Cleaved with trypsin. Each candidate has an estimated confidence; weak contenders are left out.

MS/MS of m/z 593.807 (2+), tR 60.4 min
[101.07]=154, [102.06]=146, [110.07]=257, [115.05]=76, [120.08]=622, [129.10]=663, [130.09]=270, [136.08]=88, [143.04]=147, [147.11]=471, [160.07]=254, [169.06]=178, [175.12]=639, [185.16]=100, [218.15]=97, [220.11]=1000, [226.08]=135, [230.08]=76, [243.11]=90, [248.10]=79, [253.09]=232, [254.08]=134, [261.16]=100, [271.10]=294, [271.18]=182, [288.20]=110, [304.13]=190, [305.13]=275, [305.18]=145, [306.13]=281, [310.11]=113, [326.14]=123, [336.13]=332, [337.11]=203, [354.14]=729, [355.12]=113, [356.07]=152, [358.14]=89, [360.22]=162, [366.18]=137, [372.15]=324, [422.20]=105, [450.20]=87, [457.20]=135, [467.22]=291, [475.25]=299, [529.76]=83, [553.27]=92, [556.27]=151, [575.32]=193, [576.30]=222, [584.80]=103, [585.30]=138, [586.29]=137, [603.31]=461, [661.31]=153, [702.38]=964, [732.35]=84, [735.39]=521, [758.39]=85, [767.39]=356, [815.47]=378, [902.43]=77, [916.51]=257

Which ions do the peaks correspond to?
m/z 147.11: y1
m/z 360.22: y3
m/z 475.25: y4
m/z 603.31: y5
m/z 702.38: y6
m/z 916.51: y8
m/z 143.04: b1
m/z 271.10: b2
m/z 372.15: b3
m/z 129.10: y1-H2O
m/z 130.09: y1-NH3
m/z 253.09: b2-H2O
m/z 254.08: b2-NH3
m/z 354.14: b3-H2O
m/z 355.12: b3-NH3
m/z 467.22: b4-H2O
m/z 115.05: a1
m/z 243.11: a2
m/z 584.80: precursor-H2O^2
m/z 358.14: int(QDN)
m/z 457.20: int(VQDN)
m/z 101.07: Imm-Q
m/z 585.30: precursor-H2O^2 iso1

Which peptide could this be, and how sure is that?
(fo)-NQTLVQDNVK
ID confidence: 90%
Could also be: none in contention

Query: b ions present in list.
b1, b2 and b3.

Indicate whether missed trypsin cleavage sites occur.
No.

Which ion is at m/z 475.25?
What appears at m/z 475.25 is y4, namely the last 4 residues (DNVK), charge 1+.